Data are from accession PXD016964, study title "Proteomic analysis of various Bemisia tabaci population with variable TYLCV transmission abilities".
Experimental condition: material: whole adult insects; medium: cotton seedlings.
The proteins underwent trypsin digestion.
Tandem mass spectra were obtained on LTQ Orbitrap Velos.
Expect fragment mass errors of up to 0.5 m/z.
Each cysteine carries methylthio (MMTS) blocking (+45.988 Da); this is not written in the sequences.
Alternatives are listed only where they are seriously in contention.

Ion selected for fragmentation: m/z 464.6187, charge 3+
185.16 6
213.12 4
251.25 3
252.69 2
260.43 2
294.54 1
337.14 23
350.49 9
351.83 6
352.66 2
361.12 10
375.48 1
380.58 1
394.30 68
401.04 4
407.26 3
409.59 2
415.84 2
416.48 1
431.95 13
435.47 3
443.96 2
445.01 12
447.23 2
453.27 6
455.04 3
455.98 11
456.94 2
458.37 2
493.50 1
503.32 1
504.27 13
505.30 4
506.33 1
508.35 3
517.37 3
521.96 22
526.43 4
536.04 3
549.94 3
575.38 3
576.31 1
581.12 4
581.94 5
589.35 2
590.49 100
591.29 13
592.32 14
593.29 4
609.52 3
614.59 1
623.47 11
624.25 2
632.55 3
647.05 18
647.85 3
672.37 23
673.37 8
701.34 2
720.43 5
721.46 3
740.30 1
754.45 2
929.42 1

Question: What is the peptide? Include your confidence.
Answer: VLHLEKPAPIFK (99%)

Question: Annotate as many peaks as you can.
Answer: 185.16 is a_2+; 213.12 is b_2+; 252.69 is y_4++; 337.14 is y_6++; 361.12 is b_6++ or b_10-H2O+++; 394.30 is y_10+++; 407.26 is y_3+; 431.95 is y_11+++; 445.01 is b_8++; 504.27 is y_4+; 505.30 is y_4+ 13C; 521.96 is y_9++; 549.94 is b_10++; 575.38 is y_5+; 590.49 is y_10++; 592.32 is b_5+; 593.29 is b_5+ 13C; 623.47 is b_11++; 647.05 is y_11++; 672.37 is y_6+; 673.37 is y_6+ 13C; 720.43 is b_6+; 721.46 is b_6+ 13C

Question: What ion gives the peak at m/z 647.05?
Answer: Identity of m/z 647.05: y_11++ - the last 11 residues (LHLEKPAPIFK), charge 2+.

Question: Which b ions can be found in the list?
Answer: b2, b5, b6, b8, b10 and b11.

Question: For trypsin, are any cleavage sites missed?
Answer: Missed cleavages: none.

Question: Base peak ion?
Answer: Ion y_10++ is the peak at m/z 590.49: the last 10 residues (HLEKPAPIFK), charge 2+.